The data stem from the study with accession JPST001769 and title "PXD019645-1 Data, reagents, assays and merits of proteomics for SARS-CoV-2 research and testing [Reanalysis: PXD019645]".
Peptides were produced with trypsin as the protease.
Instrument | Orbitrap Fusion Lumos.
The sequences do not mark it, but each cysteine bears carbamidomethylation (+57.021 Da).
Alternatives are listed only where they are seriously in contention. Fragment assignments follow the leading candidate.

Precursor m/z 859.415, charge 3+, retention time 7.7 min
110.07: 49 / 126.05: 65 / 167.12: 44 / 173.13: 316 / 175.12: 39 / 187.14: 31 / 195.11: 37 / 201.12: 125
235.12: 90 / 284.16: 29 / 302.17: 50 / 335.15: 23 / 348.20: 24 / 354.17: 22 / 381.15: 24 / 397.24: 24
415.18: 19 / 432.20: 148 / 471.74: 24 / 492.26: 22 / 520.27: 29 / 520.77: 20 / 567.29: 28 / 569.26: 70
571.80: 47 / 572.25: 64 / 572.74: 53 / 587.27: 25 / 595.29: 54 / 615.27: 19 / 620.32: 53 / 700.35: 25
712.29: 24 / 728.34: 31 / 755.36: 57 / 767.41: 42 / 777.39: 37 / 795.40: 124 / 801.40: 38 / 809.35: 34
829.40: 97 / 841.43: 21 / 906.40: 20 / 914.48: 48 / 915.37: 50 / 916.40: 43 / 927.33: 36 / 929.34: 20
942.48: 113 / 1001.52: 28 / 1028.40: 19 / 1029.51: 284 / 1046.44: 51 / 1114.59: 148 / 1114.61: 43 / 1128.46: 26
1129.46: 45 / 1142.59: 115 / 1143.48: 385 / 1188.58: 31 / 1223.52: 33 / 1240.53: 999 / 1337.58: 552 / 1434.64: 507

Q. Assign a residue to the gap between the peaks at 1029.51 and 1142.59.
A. The step is 113.08; leucine or isoleucine (L/I) has residue mass 113.08 and matches it.

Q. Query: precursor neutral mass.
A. The value is 2575.223 Da, the product of (m/z − 1.00728) and 3.

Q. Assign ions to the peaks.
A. y1 +R (175.12); y2 +C (335.15); y3 +P (432.20); y4 +H (569.26); y6 +SV (755.36); y8 +MC (1046.44); y9 +P (1143.48); y9^2+ (572.25); y10 +P (1240.53); y11 +P (1337.58); y12 +P (1434.64); y20^2+ (1188.58); b2 +TV (201.12); b3 +T (302.17); b7 (795.40); b9 +PH (1029.51); b10 +L (1142.59); b10^2+ (571.80); b11^2+ +P (620.32); y3-17 (415.18); y10-17 (1223.52); b3-18 (284.16); b4-18 (397.24); b7-18 (777.39); a2 (173.13); a10 (1114.59); int. PP-28 (167.12); int. PP (195.11); int. HP (235.12); int. PHL (348.20); int. ENH (381.15); int. PMCSVH (712.29); Imm-H (110.07)

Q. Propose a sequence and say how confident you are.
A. {"TVTIENHPHLPPPPMCSVHPCR": "99%"}